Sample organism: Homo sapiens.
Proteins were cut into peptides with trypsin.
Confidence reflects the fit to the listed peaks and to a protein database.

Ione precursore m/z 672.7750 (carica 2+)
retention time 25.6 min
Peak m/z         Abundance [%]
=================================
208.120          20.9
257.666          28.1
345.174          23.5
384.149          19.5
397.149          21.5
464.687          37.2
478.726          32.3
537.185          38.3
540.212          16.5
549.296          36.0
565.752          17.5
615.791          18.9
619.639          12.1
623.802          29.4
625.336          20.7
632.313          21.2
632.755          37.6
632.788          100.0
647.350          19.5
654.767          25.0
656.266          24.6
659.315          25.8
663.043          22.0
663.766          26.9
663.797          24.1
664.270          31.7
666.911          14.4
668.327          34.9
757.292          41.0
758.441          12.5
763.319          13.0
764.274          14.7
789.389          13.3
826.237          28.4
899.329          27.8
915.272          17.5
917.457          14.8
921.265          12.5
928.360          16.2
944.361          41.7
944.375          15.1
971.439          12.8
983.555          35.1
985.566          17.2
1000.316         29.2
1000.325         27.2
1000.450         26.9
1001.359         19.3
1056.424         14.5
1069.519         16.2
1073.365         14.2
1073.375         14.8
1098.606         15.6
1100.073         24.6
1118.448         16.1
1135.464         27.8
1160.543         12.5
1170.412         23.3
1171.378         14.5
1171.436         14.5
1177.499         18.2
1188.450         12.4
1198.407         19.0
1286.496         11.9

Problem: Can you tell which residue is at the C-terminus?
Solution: That is arginine (R).

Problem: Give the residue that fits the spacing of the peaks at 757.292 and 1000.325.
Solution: They sit 243.033 apart, and that matches tyrosine (Y) with phosphorylation (residue mass 243.030).

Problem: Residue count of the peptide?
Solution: Residue count: 9.

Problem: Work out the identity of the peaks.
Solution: 944.36 [y6], 1188.45 [y8], 757.29 [b5], 1000.33 [b6], 1170.41 [b8], 384.15 [b3-NH3], 663.77 [precursor-H2O 2+], 664.27 [precursor-NH3 2+]

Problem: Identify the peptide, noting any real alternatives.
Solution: REDY[+79.9663]LY[+79.9663]AVR
Conf.: 98%

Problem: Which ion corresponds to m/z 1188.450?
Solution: The peak at m/z 1188.450 is y8: the last 8 residues (EDYLYAVR), charge 1+.

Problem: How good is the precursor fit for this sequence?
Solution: By calculation the m/z is 672.7729, which means an error of +3.1 ppm.

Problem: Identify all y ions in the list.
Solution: y6 and y8.

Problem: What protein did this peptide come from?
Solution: NADH dehydrogenase [ubiquinone] 1 subunit C2 (NDUFC2, O95298), residues 77 to 85; number of other genes with the same peptide: 1.